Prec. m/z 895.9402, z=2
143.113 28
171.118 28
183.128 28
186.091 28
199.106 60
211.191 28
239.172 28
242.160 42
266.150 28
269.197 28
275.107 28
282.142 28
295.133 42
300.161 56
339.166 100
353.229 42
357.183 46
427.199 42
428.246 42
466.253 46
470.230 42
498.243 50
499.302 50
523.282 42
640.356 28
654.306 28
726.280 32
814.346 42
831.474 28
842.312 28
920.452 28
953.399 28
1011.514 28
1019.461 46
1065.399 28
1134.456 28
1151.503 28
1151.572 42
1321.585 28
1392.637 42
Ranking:
  GLEVAGIPTNNASEYQK (90%)
PTMs: none; Molecular formula: C77H123N21O28; Calculated mass: 1789.8846 Da; Precursor mass error: -10.5 ppm; Share of listed intensity explained: 23%; Bonds covered: 7 of 16; Residues the ladder does not order: G1-L2, G6-I7, P8-T9, N10-A12, S13-K17
Marked peaks:
143.113 28 a2
171.118 28 b2
183.128 28 ?
186.091 28 ?
199.106 60 ?
211.191 28 ?
239.172 28 ?
242.160 42 ?
266.150 28 ?
269.197 28 ?
275.107 28 ?
282.142 28 b3-H2O
295.133 42 ?
300.161 56 b3
339.166 100 ?
353.229 42 ?
357.183 46 ?
427.199 42 ?
428.246 42 ?
466.253 46 ?
470.230 42 ?
498.243 50 ?
499.302 50 ?
523.282 42 ?
640.356 28 b7
654.306 28 y5
726.280 32 ?
814.346 42 ?
831.474 28 ?
842.312 28 ?
920.452 28 ?
953.399 28 y8
1011.514 28 ?
1019.461 46 ?
1065.399 28 ?
1134.456 28 y10-NH3
1151.503 28 y10
1151.572 42 ?
1321.585 28 y12
1392.637 42 y13

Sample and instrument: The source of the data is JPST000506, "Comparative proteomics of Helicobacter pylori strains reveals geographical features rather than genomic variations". Experimental condition: organism: Helicobacter pylori. For digestion, trypsin was used.